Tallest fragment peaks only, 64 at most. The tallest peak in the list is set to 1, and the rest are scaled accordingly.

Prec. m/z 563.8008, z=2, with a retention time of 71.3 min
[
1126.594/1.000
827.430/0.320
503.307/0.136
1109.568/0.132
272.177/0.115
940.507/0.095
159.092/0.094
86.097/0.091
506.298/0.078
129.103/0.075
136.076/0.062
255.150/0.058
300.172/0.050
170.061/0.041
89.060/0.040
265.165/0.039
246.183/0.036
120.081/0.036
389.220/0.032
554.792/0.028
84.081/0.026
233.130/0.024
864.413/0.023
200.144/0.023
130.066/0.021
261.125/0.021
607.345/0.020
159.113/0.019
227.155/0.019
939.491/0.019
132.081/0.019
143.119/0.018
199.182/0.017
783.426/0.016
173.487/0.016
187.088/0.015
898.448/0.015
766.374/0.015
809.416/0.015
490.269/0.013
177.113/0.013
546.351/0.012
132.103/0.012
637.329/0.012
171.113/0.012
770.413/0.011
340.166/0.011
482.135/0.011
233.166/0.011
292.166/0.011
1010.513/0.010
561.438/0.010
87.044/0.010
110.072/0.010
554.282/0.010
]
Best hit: WLGYTPYKV
ID confidence: almost certain
Also possible: none in contention
Modified residues: none
Calculated monoisotopic mass: 1125.5859 Da
Mass error: +1.0 ppm
Matched intensity: 67%
Bonds covered: 6 of 8
Taxon: Homo sapiens
Measured neutral mass: 1125.587 Da
What each peak is: {"y2 +KV": 246.183, "y4 +PY": 506.298, "y5 +T": 607.345, "y6 +Y": 770.413, "y7 +G": 827.430, "y8 +L": 940.507, "b2 +WL": 300.172, "y7-H2O": 809.416, "a2": 272.177, "p-H2O++": 554.792, "p": 1126.594, "internal PYK": 389.220, "internal TPYK": 490.269, "Imm-K-NH3": 84.081, "Imm-L/I": 86.097, "Imm-Y": 136.076, "Imm-W": 159.092}

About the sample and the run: Sample source (organism): Homo sapiens. Sample conditions: run type: fraction series; strain: SK-N-MC expressing HLA-A*02:01; material: cells; health: Ewing sarcoma; treatment: untreated; extract: HLA class I peptides (bb7.2 immunoprecipitation); fraction: 5. Note that the peptides were measured with no protease digestion. Spectra were acquired on Orbitrap Fusion.